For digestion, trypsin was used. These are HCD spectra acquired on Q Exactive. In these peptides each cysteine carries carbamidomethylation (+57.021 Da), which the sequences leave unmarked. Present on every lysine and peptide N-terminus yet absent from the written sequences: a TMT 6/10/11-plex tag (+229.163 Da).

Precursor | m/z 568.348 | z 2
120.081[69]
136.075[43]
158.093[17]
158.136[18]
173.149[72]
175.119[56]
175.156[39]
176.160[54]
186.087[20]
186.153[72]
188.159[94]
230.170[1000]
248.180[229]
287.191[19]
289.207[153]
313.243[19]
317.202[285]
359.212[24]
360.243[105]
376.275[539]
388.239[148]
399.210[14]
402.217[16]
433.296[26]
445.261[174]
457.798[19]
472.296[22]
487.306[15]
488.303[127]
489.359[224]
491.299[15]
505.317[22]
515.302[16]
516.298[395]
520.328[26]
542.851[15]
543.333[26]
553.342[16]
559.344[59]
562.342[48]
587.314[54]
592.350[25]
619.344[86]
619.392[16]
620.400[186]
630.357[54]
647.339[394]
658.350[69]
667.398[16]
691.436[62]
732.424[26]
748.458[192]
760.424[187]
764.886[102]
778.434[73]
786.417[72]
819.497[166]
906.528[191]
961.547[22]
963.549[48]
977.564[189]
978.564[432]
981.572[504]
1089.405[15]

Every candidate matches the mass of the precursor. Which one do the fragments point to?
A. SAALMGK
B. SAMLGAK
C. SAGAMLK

SAGAMLK, labeled C.

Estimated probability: 0.99
Marked peaks: 376.275 -> y1, 489.359 -> y2, 620.400 -> y3, 691.436 -> y4, 748.458 -> y5, 819.497 -> y6, 317.202 -> b1, 388.239 -> b2, 445.261 -> b3, 516.298 -> b4, 647.339 -> b5, 760.424 -> b6, 289.207 -> a1, 360.243 -> a2, 488.303 -> a4, 619.344 -> a5, 732.424 -> a6, 559.344 -> precursor-H2O++, 230.170 -> tag ion